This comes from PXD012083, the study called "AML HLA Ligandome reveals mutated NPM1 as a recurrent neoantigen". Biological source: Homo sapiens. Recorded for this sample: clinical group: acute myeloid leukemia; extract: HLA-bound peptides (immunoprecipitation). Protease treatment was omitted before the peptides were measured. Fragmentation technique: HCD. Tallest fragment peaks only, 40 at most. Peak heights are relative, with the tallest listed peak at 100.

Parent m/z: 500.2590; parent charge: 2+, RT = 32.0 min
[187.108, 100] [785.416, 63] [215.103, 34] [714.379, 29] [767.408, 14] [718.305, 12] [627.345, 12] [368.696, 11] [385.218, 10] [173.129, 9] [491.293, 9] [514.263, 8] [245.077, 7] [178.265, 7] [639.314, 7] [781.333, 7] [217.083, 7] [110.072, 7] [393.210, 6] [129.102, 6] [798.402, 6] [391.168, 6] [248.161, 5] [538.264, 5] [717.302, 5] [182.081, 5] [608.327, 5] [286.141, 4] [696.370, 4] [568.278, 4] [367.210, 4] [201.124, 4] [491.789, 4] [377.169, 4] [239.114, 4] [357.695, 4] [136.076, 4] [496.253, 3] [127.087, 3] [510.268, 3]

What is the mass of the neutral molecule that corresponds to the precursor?
The neutral mass is 998.503 Da, from (m/z − 1.00728) × 2.

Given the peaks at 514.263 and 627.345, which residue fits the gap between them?
The interval measures 113.082 and matches leucine or isoleucine (L/I), residue mass 113.084.

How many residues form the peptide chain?
The peptide has 9 residues.

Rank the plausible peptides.
* DVASLEHTK 99%

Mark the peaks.
- 110.072: imm(H)
- 129.102: y1-H2O
- 173.129: internal-SL-CO
- 187.108: a2
- 201.124: internal-SL
- 215.103: b2
- 239.114: internal-HT
- 248.161: y2
- 286.141: b3
- 357.695: y6++
- 367.210: y3-H2O
- 385.218: y3
- 393.210: y7++
- 496.253: y4-H2O
- 514.263: y4
- 627.345: y5
- 696.370: y6-H2O
- 714.379: y6
- 767.408: y7-H2O
- 785.416: y7

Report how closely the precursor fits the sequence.
Theory gives m/z 500.2589; the error is then +0.2 ppm.

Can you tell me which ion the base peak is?
The peak at m/z 187.108 is assigned to a2, which represents the first 2 residues (DV), charge 1+, minus CO.

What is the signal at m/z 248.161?
The m/z 248.161 peak is y2, meaning the last 2 residues (TK), charge 1+.